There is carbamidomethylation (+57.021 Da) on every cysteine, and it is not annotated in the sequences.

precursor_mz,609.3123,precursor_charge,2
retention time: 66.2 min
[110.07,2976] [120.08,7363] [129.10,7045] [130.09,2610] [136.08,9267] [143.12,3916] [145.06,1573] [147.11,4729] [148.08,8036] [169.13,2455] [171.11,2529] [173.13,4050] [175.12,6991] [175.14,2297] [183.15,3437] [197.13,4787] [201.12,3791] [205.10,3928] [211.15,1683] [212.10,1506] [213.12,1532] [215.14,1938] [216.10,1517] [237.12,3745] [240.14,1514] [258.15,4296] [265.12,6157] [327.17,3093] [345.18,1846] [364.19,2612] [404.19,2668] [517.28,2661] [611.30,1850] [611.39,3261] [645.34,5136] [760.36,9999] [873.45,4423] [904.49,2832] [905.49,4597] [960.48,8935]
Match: SGLSLDQINDR - very high, 99%
Mods: none; Calculated monoisotopic mass: 1216.6048 Da; Precursor mass error: +4.3 ppm; Matched intensity: 33%; Bond coverage: 8 of 10; Precursor neutral mass: 1216.610 Da; Order taken from the database: S1-G2, N9-D10
Matched peaks: y6 (760.36), y8 (960.48), y1 (175.12), y5 (645.34), y7 (873.45), b3 (258.15), b4-H2O (327.17), y3 (404.19), y4 (517.28), b4 (345.18), b2 (145.06), b3-H2O (240.14)

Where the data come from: Species of origin: Candida albicans. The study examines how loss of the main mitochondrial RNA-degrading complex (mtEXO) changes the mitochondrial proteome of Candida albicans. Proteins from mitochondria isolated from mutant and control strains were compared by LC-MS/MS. enzyme=trypsin. Precursors were fragmented using HCD; instrument: LTQ Orbitrap Elite.